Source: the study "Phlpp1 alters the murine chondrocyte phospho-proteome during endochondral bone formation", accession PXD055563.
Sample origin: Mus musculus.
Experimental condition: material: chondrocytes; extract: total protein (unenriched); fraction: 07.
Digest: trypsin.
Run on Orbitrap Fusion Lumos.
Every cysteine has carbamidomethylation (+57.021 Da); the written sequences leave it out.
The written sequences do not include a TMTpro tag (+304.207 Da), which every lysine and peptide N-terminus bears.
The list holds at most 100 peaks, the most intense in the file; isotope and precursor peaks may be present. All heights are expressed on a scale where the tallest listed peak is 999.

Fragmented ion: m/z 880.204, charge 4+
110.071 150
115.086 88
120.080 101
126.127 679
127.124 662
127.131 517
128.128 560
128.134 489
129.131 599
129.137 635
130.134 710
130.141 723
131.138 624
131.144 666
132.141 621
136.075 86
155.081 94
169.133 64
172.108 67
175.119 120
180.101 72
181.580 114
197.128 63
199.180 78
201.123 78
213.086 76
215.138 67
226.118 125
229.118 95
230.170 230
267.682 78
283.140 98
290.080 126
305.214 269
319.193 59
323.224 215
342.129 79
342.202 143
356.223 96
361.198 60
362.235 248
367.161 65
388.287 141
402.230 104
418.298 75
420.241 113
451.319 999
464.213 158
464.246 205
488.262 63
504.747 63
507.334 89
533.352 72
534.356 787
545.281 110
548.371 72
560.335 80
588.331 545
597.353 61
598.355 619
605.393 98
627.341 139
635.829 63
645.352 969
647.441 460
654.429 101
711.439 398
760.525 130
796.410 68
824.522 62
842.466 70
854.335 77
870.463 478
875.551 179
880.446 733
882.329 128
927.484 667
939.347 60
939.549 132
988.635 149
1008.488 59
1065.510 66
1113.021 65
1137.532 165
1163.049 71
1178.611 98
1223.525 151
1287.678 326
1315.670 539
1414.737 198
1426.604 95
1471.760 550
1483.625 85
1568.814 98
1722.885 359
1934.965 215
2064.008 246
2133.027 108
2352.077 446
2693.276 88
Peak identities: y1+ 451.32 | b4+ 645.35 | y2-CH4SO+ 534.36 | reporter 130.14 | reporter 130.13 | reporter 126.13 | b7+ 927.48 | reporter 131.14 | reporter 127.12 | reporter 129.14 | reporter 131.14 | reporter 132.14 | y2+ 598.36 | reporter 129.13 | reporter 128.13 | b13+ 1471.76 | b3+ 588.33 | b11+ 1315.67 | reporter 127.13 | reporter 128.13 | b6+ 870.46 | y3-CH4SO+ 647.44 | y3+ 711.44 | b16+ 1722.89 | a11+ 1287.68 | cleaved tag 305.21 | b1+ 362.24 | b19+ 2064.01 | b18+ 1934.97 | b12+ 1414.74 | y5-CH4SO+ 875.55 | internal PPGPD 464.21 | imm. H 110.07 | y6-CH4SO+ 988.64 | internal ILD 342.20 | b4-H2O+ 627.34 | y5+ 939.55 | y4-CH4SO+ 760.53 | internal EC 290.08 | internal PQ 226.12 | internal PPGHVG 545.28 | b10+ 1178.61 | b14+ 1568.81 | internal GPQ 283.14 | y3++ 356.22 | internal LD 229.12 | internal GP 155.08 | a3+ 560.34 | internal PDE 342.13 | internal LD-CO 201.12 | internal PD 213.09 | a6+ 842.47 | internal PGPD 367.16 | internal PPGHV 488.26 | y4+ 824.52
Suggested sequence: GPEGPQGPPGHVGPPGPDECEILDIIM[Oxidation]K
Estimated confidence: confident, 99%
Runners-up: n/a
PTMs: oxidation on M27
Molecular formula: C142[13C]14H247N35[15N]4O48S2
Calculated mass: 3516.7878 Da
Backbone bonds with an ion: 18 of 27
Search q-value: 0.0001
Source protein: Collagen alpha-1(VI) chain (Col6a1, Q04857)
Protein positions: 574-601
Organism: Mus musculus
Neutral mass: 3516.787 Da
Order not fixed by the main ion series: P2-E3, P5-Q6, P8-G10, P15-G16, P17-D18, C20-L23